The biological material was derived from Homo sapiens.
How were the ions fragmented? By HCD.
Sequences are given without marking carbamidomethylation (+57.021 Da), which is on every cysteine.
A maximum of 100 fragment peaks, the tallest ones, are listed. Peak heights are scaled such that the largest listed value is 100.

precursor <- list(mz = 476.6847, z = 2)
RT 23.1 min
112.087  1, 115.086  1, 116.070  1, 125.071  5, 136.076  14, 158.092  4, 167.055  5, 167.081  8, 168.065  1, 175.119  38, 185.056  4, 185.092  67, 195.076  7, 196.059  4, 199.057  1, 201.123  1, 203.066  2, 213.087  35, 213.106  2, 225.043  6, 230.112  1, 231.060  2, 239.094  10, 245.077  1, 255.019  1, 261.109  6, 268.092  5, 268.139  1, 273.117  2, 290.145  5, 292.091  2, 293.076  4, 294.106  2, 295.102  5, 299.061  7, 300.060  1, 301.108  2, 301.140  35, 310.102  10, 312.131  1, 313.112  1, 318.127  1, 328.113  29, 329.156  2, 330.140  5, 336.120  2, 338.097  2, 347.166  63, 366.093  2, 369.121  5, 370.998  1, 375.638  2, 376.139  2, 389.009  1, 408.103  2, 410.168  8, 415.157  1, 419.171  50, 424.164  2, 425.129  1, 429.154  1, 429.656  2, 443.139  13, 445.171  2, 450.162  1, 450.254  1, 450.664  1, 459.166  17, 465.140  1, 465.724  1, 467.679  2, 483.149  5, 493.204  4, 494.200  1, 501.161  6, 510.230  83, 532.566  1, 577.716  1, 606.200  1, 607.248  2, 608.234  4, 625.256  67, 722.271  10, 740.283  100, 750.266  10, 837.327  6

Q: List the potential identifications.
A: DPDDYGDR (confidence 99%)

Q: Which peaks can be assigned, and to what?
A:
ion	m/z
R-NH3 immonium	112.087
Y immonium	136.076
y1-NH3	158.092
y1	175.119
a2	185.092
b2-H2O	195.076
DD-CO internal	203.066
b2	213.087
DD internal	231.060
y2-NH3	273.117
y2	290.145
b3-H2O	310.102
b3	328.113
y3-H2O	329.156
y3-NH3	330.140
DYG internal	336.120
y3	347.166
y7-H2O++	410.168
y7++	419.171
b4-H2O	425.129
b4	443.139
precursor-H2O++	467.679
y4-NH3	493.204
y4	510.230
b5	606.200
y5-H2O	607.248
y5-NH3	608.234
y5	625.256
y6-H2O	722.271
y6	740.283